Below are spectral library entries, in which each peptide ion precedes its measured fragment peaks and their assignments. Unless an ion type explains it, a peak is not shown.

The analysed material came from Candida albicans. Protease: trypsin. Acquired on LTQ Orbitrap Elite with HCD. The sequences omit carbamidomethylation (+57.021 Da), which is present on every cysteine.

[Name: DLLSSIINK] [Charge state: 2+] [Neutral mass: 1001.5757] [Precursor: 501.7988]
129.103  25.6 y(1)-H2O
130.087  9.1 y(1)-NH3
147.114  15.2 y(1)
201.125  100.0 a(2)
229.120  30.3 b(2)
244.131  5.2 y(2)-NH3
244.167  4.3 y(4)++
261.158  26.0 y(2)
270.147  13.7 internal LSS-H2O
288.158  10.6 internal LSS
374.243  11.6 y(3)
401.245  5.0 internal LLSS
574.362  7.7 y(5)
661.395  17.6 y(6)
774.481  13.9 y(7)
END
Est. probability: 99%

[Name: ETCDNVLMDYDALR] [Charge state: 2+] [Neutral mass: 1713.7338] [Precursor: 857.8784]
102.056  3.9 a(1)
133.044  32.4 immonium C(cam)
136.077  2.9 immonium Y
175.120  25.1 y(1)
203.104  6.4 a(2)
213.088  8.9 b(2)-H2O
214.121  3.5 internal NV
230.079  3.4 internal DN
231.099  4.1 b(2)
262.087  2.8 internal TC
276.066  13.8 internal CD
288.204  5.5 y(2)
329.148  2.8 internal DNV
359.242  33.6 y(3)
360.161  2.8 internal LMD
373.121  13.0 b(3)-H2O
377.114  4.6 internal TCD
390.110  21.5 internal CDN
474.271  10.1 y(4)
488.148  8.4 b(4)-H2O
491.156  3.8 internal TCDN
602.190  7.9 b(5)-H2O
603.181  8.3 b(5)-NH3
620.206  5.7 b(5)
637.335  40.0 y(5)
701.259  23.0 b(6)-H2O
719.276  4.8 b(6)
752.362  34.2 y(6)
883.404  63.9 y(7)
996.488  100.0 y(8)
1095.558  23.3 y(9)
1209.601  14.3 y(10)
1324.623  13.9 y(11)
1484.661  5.4 y(12)
END
Est. probability: 99%

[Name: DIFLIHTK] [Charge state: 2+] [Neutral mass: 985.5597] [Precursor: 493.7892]
110.072  36.0 immonium H
120.082  59.5 immonium F
129.103  21.9 y(1)-H2O
130.087  13.3 y(1)-NH3
147.114  17.5 y(1)
199.182  32.5 internal LI-CO
201.125  100.0 a(2)
211.108  5.6 b(2)-H2O
227.177  6.6 internal LI
229.119  16.9 b(2)
233.166  8.7 internal IF-CO
239.115  9.9 internal HT
248.162  6.9 y(2)
251.151  8.7 internal IH
261.160  6.3 internal IF
364.236  4.0 internal LIH
367.211  10.5 y(3)-H2O
376.188  3.8 b(3)
385.222  16.4 y(3)
498.306  9.6 y(4)
511.308  3.5 internal FLIH
611.393  8.0 y(5)
740.451  4.4 y(6)-H2O
758.458  16.9 y(6)
END
Est. probability: 99%

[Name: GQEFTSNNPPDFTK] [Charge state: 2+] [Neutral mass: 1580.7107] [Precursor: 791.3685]
101.072  13.1 immonium Q
120.082  24.5 immonium F
129.103  23.0 y(1)-H2O
130.087  9.6 y(1)-NH3
147.114  24.5 y(1)
158.094  5.7 a(2)
169.062  30.7 b(2)-NH3
186.088  71.5 b(2)
221.130  8.4 internal FT-CO
231.115  6.6 internal FT-H2O
248.161  11.7 y(2)
249.125  14.9 internal FT
277.119  5.5 internal EF
287.137  7.3 a(3)
298.105  14.5 b(3)-NH3
310.142  9.0 internal PPD
315.132  33.9 b(3)
360.157  7.7 internal PDF
395.234  17.1 y(3)
457.211  10.6 internal PPDF
607.313  18.2 y(5)
686.356  11.0 y(6)-H2O
704.366  100.0 y(6)
818.410  14.7 y(7)
932.453  8.2 y(8)
1019.486  22.6 y(9)
1120.532  20.3 y(10)
1267.603  10.7 y(11)
1396.651  6.2 y(12)
END
Est. probability: 99%